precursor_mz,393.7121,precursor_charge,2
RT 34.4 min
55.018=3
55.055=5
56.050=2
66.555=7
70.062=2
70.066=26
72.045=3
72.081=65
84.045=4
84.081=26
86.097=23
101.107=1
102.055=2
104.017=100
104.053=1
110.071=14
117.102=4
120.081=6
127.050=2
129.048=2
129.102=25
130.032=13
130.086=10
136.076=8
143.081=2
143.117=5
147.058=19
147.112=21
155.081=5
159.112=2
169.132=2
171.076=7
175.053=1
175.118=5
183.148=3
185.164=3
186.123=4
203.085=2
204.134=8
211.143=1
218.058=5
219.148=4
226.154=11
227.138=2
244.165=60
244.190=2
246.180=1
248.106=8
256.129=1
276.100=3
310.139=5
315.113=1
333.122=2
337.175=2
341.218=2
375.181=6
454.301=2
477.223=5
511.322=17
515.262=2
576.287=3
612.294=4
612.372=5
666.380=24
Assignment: C(+71.04)TGPLPK, probability 90%
Chemical formula: C34H59N9O10S; Theoretical neutral mass: 785.4106 Da; Mass error: -1.2 ppm; Protein: Sorting nexin-9 (Snx9, Q91VH2); Residues: 427-433; Taxon: Mus musculus; Precursor neutral mass: 785.410 Da; Order taken from the database: P4-L5
Ion assignments: 244.165 is y2, 70.066 is Imm-P, 84.081 is Imm-K-NH3, 129.102 is y1-H2O, 86.097 is Imm-L/I, 147.112 is y1, 147.058 is a1, 511.322 is y5, 226.154 is y2-H2O, 130.086 is y1-NH3, 248.106 is a2, 612.372 is y6, 276.100 is b2, 227.138 is y2-NH3, 454.301 is y4, 333.122 is b3, 101.107 is Imm-K, 315.113 is b3-H2O, 256.129 is TGP internal

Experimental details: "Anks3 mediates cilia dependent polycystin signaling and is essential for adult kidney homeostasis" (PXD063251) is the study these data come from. The sample originates from Mus musculus. Experimental condition: strain: Pkd1 flox/flox; Pax8rtTA; TetOCre; material: primary kidney cell culture; extract: anti-Anks3 immunoprecipitate, 75 kDa gel band. Peptides were generated by digestion with trypsin. The spectra were recorded on Q Exactive Plus.